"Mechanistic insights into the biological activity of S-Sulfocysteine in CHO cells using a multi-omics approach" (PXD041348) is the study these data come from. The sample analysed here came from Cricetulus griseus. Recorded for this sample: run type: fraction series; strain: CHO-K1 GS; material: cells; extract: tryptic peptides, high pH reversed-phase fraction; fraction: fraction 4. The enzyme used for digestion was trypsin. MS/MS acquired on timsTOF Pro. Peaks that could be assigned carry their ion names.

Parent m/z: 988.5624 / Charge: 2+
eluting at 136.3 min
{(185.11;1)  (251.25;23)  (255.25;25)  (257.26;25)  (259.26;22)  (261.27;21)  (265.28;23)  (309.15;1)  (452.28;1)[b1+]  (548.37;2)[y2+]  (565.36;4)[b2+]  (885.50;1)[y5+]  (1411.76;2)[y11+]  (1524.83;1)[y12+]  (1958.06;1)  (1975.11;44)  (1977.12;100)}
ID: [TMTpro]-FLPGMAIGYSSPK[TMTpro] (90%)
Monoisotopic mass: 1975.1098 Da | Precursor mass error: +0.2 ppm | Cleavages seen: 4 of 12 | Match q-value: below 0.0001 | Precursor neutral mass: 1975.110 Da